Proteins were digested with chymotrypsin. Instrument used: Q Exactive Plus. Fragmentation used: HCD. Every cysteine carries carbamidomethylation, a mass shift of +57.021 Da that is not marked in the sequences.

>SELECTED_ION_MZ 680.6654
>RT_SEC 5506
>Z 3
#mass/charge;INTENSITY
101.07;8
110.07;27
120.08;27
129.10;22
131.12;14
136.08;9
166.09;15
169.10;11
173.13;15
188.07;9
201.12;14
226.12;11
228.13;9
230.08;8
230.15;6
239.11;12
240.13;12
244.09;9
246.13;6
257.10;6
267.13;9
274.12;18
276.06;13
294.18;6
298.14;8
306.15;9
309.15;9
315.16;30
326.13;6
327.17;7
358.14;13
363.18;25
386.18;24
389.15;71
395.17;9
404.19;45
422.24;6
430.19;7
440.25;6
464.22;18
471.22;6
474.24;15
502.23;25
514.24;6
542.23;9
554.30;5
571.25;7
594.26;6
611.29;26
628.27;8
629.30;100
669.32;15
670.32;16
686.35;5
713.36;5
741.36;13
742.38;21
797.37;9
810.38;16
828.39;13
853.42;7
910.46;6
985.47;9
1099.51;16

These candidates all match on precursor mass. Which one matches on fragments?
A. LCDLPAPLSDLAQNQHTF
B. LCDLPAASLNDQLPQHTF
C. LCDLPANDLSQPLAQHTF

Answer: B
Matched b and y ions: 7 for A, 14 for B and 8 for C.

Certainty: almost certain
Marked peaks:
mz,ion
629.30,y5
389.15,b3
404.19,y3
315.16,y5²⁺
110.07,H immonium
120.08,F immonium
611.29,y5-H2O
363.18,int PQH
502.23,b4
386.18,y3-H2O
742.38,y6
274.12,b2
464.22,int PQHT
670.32,b6
810.38,b8-H2O
1099.51,y9
474.24,a4
173.13,int SL-CO
166.09,y1
201.12,int SL
741.36,b7
828.39,b8
358.14,int NDQ
276.06,int CD
239.11,int HT
240.13,int PAA
226.12,int PQ
169.10,int PA
228.13,int LN
244.09,int DQ
985.47,y8
267.13,y2
306.15,y5-H2O²⁺
230.08,int ND
101.07,Q immonium
853.42,y7-NH3
430.19,int SLND
327.17,int PAAS
246.13,a2
471.22,int LNDQ
514.24,y4-H2O
440.25,int PAASL
713.36,a7
554.30,int PAASLN